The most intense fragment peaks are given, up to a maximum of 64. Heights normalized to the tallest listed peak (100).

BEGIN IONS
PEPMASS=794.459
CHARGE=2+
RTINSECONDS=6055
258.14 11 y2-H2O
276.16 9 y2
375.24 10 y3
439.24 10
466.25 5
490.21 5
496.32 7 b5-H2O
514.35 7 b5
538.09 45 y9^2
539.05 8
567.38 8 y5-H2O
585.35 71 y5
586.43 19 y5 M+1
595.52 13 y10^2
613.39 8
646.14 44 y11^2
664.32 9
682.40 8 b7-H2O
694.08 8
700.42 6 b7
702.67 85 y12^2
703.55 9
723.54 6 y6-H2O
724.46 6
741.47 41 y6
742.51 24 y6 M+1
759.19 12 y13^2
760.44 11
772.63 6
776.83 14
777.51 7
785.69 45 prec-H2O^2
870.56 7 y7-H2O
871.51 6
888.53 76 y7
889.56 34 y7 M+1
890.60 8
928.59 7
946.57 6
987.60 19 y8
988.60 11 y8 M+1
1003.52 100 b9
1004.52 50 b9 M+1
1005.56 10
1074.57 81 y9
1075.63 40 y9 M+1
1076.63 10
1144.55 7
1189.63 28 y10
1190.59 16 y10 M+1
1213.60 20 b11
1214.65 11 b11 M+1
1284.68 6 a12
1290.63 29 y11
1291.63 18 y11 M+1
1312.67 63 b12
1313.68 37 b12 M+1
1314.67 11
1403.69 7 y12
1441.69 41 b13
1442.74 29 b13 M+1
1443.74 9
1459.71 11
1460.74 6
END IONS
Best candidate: ALLTDSVFRPLVEK
Confidence in the match: 99%
PTMs: none
Formula: C73H122N18O21
Calculated monoisotopic mass: 1586.9032 Da
Share of listed intensity explained: 86%
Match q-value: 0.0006
Protein match: L-ascorbate peroxidase, cytosolic (APX1, P48534)
Species: Pisum sativum
Precursor neutral mass: 1586.903 Da

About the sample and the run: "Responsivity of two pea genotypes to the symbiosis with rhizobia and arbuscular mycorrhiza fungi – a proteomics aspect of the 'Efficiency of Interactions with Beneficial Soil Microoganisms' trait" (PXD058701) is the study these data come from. This sample is of Lathyrus oleraceus origin. Sample conditions: strain: k-3358 (low responsive); material: root; treatment: Rhizobium leguminosarum bv. viciae RCAM 1026 + arbuscular mycorrhizal fungi; time: 4 weeks growth; medium: non-sterile soil. Digest: trypsin. The peptide ions were fragmented by CID; the mass spectrometer was LTQ Orbitrap. Low-resolution MS/MS; allow 0.5 m/z on fragment masses.